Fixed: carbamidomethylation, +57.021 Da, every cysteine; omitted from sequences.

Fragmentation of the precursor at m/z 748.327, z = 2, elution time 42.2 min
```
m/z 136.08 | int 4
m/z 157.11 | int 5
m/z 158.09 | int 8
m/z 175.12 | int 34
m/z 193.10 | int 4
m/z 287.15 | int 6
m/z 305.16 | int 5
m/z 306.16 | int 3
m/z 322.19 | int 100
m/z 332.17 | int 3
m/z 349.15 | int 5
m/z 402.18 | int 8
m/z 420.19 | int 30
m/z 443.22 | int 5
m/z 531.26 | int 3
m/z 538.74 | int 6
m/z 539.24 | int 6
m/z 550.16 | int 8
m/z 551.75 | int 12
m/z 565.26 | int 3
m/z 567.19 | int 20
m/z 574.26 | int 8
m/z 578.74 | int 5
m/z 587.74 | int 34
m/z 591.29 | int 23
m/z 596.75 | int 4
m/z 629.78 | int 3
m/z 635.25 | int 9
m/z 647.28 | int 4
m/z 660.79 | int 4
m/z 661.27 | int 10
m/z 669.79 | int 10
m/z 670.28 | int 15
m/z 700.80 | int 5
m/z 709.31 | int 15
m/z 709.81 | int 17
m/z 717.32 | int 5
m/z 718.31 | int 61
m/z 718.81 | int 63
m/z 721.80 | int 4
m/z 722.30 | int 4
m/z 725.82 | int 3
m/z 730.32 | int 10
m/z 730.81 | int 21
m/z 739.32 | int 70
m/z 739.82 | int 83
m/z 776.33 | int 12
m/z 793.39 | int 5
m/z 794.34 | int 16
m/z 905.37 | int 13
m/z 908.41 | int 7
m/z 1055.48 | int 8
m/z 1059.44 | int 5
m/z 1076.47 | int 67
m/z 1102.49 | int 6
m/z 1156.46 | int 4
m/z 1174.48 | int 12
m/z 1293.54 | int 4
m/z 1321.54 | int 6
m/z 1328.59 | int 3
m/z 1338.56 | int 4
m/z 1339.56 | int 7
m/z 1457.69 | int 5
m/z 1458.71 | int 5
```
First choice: none found

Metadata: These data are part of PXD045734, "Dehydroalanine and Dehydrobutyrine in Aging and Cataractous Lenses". Source species: Homo sapiens. The study quantifies dehydroalanine and dehydrobutyrine modifications on human lens proteins as a function of donor age and age-related nuclear cataract. Lenses from donors of different age groups, with or without cataract, were dissected into regions and fractionated by solubility before label-free proteomics. Conditions of this sample: material: lens fiber cells; extract: urea-insoluble fraction. The peptides result from digestion with trypsin. Spectra from Q Exactive, fragmentation method HCD.